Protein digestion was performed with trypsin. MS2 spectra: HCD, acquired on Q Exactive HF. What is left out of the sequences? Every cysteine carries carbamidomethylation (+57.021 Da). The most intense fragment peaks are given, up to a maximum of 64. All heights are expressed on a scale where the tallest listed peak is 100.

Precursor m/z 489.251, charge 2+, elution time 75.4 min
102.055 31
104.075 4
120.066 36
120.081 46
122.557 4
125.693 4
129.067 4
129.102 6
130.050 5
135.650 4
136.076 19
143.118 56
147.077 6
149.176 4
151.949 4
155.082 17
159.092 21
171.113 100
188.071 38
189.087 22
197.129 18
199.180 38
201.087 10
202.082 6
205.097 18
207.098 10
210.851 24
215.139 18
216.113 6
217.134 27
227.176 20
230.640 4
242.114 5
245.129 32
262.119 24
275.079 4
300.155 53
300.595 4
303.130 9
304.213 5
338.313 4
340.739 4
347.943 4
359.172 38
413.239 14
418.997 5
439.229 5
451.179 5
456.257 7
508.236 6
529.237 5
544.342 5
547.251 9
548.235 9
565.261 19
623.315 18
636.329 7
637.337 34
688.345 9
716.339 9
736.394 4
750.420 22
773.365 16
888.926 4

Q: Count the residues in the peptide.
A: It has 9 residues.

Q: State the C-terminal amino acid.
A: Threonine, T.

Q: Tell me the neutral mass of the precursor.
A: Using (m/z − 1.00728) × 2, the mass is 976.487 Da.

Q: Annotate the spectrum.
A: y1 = 120.066 | y2 = 207.098 | y5 = 565.261 | b2 = 171.113 | b3 = 300.155 | b4 = 413.239 | y1-H2O = 102.055 | y2-H2O = 189.087 | y3-H2O = 303.130 | y4-NH3 = 451.179 | y5-H2O = 547.251 | y5-NH3 = 548.235 | a2 = 143.118 | internal-AE = 201.087 | internal-NS = 202.082 | internal-PF-CO = 217.134 | internal-PF = 245.129 | internal-FN = 262.119 | internal-PFN = 359.172 | F immonium = 120.081

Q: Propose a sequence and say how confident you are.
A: VAEIPFNST
Assignment confidence: high
Alternative assignments: none

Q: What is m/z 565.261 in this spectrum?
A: m/z 565.261: y5, the last 5 residues (PFNST), charge 1+.

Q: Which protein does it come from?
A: Sodium/potassium-transporting ATPase subunit alpha-2 (ATP1A2, P50993), residues 475 to 483 (not unique: other genes encoding it, 3).